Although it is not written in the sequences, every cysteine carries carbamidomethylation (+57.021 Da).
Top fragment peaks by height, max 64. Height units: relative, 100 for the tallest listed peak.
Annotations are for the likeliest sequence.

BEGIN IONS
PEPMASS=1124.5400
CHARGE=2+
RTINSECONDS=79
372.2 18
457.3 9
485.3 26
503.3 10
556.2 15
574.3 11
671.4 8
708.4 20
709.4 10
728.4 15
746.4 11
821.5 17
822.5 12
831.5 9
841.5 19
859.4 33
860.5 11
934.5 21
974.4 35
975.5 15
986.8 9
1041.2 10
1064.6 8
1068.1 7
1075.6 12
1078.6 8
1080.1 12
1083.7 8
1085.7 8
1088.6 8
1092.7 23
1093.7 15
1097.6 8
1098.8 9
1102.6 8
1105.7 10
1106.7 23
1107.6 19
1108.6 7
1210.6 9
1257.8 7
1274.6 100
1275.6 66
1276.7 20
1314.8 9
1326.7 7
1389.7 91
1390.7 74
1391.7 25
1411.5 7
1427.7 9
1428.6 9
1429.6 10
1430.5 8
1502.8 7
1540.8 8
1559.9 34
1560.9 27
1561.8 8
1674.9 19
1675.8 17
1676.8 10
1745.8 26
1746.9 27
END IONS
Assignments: 708.4 is y7 | 821.5 is y8 | 934.5 is y9 | 1274.6 is y12 | 1389.7 is y13 | 1502.8 is y14 | 1559.9 is y15 | 1674.9 is y16 | 1745.8 is y17 | 986.8 is y19(2+) | 503.3 is b4 | 574.3 is b5 | 746.4 is b7 | 859.4 is b8 | 974.4 is b9 | 1427.7 is b13 | 1540.8 is b14 | 1257.8 is y12-17 | 372.2 is b3-18 | 485.3 is b4-18 | 556.2 is b5-18 | 671.4 is b6-18 | 728.4 is b7-18 | 841.5 is b8-18 | 831.5 is a8 | 709.4 is y7 13C | 860.5 is b8 13C | 975.5 is b9 13C | 1275.6 is y12 13C | 1390.7 is y13 13C | 1428.6 is b13 13C | 1560.9 is y15 13C | 1675.8 is y16 13C | 1746.9 is y17 13C
Matches:
1. EM[Oxidation]LIADGIDPNELLNSM[Oxidation]AAAK - very high
PTMs: oxidation on M2 and oxidation on M17
Chemical formula: C94H158N24O35S2
Calculated mass: 2247.0763 Da
Backbone bonds with an ion: 10 of 20
Precursor neutral mass: 2247.065 Da

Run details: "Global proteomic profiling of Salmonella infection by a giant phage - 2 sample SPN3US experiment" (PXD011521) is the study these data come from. The enzyme used for digestion was trypsin. Instrument = LTQ Orbitrap Velos. Fragments were measured at unit resolution, so match them within 0.5 m/z.